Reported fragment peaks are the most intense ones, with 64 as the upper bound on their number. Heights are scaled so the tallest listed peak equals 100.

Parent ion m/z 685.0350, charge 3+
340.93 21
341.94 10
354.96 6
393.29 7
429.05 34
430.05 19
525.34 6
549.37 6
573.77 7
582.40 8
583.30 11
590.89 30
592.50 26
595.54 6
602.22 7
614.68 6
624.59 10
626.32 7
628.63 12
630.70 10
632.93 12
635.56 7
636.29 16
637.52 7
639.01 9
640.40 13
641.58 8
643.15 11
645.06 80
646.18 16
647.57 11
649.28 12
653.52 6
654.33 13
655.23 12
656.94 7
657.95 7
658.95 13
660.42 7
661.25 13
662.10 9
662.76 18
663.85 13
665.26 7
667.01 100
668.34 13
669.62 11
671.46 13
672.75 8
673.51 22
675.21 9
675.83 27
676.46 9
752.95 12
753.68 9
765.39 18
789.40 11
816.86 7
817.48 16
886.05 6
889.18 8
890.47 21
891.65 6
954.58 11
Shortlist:
1. LGIHKTDPSTLTEEEVRK (confidence 0.90)
Modified residues: none
Calculated mass: 2052.0851 Da
Bonds covered: 9 of 17
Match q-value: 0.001
Source protein: Monofunctional C1-tetrahydrofolate synthase, mitochondrial (Mthfd1l, Q3V3R1)
Location: 542-559
Organism: Mus musculus
Neutral mass: 2052.083 Da
Residues whose order the peaks leave open: T6-D7, P8-L11, E14-K18
Peak assignments: 393.29 a4, 549.37 b5, 582.40 b11^2, 590.89 y15^3, 628.63 y16^3, 632.93 b12^2, 645.06 y11^2, 647.57 y17^3, 660.42 y5, 752.95 y13^2 or b14-H2O^2, 765.39 b7, 789.40 y6, 816.86 y14^2, 890.47 y7, 891.65 y7 M+1

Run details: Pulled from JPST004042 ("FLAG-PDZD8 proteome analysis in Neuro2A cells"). The specimen is from Mus musculus. Experimental condition: strain: Neuro2A; material: cells; extract: anti-FLAG immunoprecipitate, SDS-PAGE separated. Digestion enzyme: trypsin. Data were collected on LTQ Orbitrap. Low-resolution MS/MS; allow 0.5 m/z on fragment masses.